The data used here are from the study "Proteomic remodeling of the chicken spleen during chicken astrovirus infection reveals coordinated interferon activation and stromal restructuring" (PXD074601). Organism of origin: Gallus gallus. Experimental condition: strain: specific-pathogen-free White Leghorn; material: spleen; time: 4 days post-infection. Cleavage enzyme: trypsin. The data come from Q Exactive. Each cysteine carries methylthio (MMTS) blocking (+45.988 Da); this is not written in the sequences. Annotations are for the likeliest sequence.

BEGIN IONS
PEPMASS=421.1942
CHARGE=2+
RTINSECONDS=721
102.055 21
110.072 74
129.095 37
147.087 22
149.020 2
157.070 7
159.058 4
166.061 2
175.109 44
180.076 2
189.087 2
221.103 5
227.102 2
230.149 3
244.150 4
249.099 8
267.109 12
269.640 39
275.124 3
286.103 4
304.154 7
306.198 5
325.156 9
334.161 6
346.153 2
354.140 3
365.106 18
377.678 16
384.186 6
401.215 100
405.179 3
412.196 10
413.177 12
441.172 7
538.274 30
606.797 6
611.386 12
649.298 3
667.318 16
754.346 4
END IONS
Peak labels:
mz,ion
401.215,y3 +PER
538.274,y4 +H
269.640,y4++
667.318,y5 +E
334.161,y5++
754.346,y6 +S
377.678,y6++
441.172,b4
384.186,y3-NH3
325.156,y5-H2O++
286.103,b3-H2O
413.177,a4
227.102,int. PE
249.099,int. EH-H2O
267.109,int. EH
354.140,int. SEH
102.055,imm E
110.072,imm H
Sequences that fit:
1) SSEHPER: 0.99
Mods: none
Molecular formula: C33H52N12O14
Theoretical neutral mass: 840.3726 Da
Error: +1.5 ppm
Matched intensity: 64%
Bond coverage: 4 of 6
From protein: Endoplasmic reticulum protein 27 (LOC107048995, A0A8V0YG28)
Residues: 180-186
Protein's organism: Gallus gallus
Observed mass: 840.374 Da